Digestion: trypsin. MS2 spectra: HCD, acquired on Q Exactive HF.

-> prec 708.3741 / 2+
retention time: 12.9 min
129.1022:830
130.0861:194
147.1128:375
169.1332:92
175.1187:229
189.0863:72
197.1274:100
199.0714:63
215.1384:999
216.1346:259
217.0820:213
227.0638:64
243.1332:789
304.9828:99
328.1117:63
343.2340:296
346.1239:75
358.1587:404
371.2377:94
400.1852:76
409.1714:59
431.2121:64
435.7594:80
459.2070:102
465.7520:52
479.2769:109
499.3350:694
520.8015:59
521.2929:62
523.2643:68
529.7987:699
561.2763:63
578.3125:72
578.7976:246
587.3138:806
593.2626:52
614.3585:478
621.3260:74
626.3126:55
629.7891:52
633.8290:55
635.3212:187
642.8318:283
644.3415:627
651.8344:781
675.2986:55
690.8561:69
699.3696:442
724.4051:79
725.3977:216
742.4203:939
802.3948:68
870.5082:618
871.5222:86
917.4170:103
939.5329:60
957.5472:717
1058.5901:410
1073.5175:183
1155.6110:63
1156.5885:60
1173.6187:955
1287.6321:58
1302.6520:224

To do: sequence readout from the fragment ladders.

From precursor m/z 708.3741 and charge 2+, the neutral mass comes to 1414.734 Da.

y ions read from the C-terminal end; the starting point is water plus a proton (19.018):
y1 147.1128: +128.0950 = K
y3 343.2340: +196.1212 = maybe P + V; order not shown
y4 499.3350: +156.1010 = R
y5 614.3585: +115.0235 = D
y6 742.4203: +128.0618 = Q
y7 870.5082: +128.0879 = K
y8 957.5472: +87.0390 = S
y9 1058.5901: +101.0429 = T
y10 1173.6187: +115.0286 = D
y11 1302.6520: +129.0333 = E
Last y ion to MH+: 113.09 = L/I

Reading the b ions from the N-terminus, with a proton (1.007) as the start:
b2 243.1332: +242.1259 = maybe E + L/I, or K + N; order not shown
b3 358.1587: +115.0255 = D
b4 459.2070: +101.0483 = T
b? 802.3948: +343.1878 = an unassigned stretch
b? 917.4170: +115.0222 = D
b? 1073.5175: +156.1005 = R
Mass difference, last b ion to MH+ minus H2O: 324.21 = an unassigned stretch

So far the sequence reads LEDTSKQDR<196.1212>K, with masses in place of the unread parts. Each L may be isoleucine.

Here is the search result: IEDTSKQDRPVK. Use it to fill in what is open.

196.1212 Da is PV, whose residues add up to 196.121.
Total: 1414.742 Da calculated, 1414.734 Da from the precursor.

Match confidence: 99%
Assigned peaks: 129.1022 is y1-H2O+ | 130.0861 is y1-NH3+ | 147.1128 is y1+ | 169.1332 is int. PV-CO | 189.0863 is int. TS | 197.1274 is int. PV | 199.0714 is int. DT-H2O | 215.1384 is a2+ | 216.1346 is int. SK | 217.0820 is int. DT | 243.1332 is b2+ | 328.1117 is int. EDT-H2O | 343.2340 is y3+ | 346.1239 is int. EDT | 358.1587 is b3+ | 431.2121 is a4+ | 435.7594 is y7++ | 459.2070 is b4+ | 479.2769 is y8++ | 499.3350 is y4+ | 520.8015 is y9-H2O++ | 521.2929 is y9-NH3++ | 529.7987 is y9++ | 578.3125 is y10-H2O++ | 578.7976 is y10-NH3++ | 587.3138 is y10++ | 614.3585 is y5+ | 626.3126 is b11-H2O++ | 635.3212 is b11++ | 642.8318 is y11-H2O++ | 651.8344 is y11++ | 699.3696 is prec-H2O++ | 724.4051 is y6-H2O+ | 725.3977 is y6-NH3+ | 742.4203 is y6+ | 802.3948 is b7+ | 870.5082 is y7+ | 917.4170 is b8+ | 939.5329 is y8-H2O+ | 957.5472 is y8+ | 1058.5901 is y9+ | 1073.5175 is b9+ | 1155.6110 is y10-H2O+ | 1156.5885 is y10-NH3+ | 1173.6187 is y10+ | 1302.6520 is y11+